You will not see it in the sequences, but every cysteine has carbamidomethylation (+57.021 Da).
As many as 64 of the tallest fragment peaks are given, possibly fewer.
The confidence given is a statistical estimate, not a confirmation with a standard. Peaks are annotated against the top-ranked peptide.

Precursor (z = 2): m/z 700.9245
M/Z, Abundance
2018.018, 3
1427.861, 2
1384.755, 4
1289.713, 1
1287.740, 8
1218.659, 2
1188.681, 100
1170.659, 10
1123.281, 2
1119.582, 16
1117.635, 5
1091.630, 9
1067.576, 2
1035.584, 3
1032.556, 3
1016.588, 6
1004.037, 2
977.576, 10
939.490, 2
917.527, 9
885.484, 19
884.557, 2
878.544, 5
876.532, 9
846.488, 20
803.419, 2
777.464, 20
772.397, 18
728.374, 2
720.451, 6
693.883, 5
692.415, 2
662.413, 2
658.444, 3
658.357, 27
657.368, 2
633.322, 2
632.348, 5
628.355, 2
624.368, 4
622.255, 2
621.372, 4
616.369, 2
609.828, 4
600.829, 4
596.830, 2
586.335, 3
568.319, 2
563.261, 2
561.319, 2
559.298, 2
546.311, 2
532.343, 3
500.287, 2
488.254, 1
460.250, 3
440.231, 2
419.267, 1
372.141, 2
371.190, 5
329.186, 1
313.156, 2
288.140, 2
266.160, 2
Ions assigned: 546.311: y10^2+, 586.335: y11-NH3^2+, 621.372: y5, 624.368: b6, 692.415: precursor-NH3^2+, 720.451: y6, 777.464: y7, 876.532: y8, 977.576: y9, 1091.630: y10, 1170.659: y11-H2O, 1188.681: y11, 1287.740: y12
Peptide call: LVPNTVGVSFVLR [high]
Modifications: none
Share of listed intensity explained: 45%
Bonds covered: 8 of 12
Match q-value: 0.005
Residues whose order the peaks leave open: S9-R13

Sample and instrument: The sample is from Phytophthora nicotianae. Conditions of this sample: material: zoospore flagella membrane fraction; time: zoospore stage; medium: V8 liquid medium, then 2% water agar for 7 days, zoospores released in water; extract: membrane-enriched (Mem-PER), SDS-PAGE gel band in-gel tryptic digest. Proteolysis: trypsin. Run on timsTOF Pro.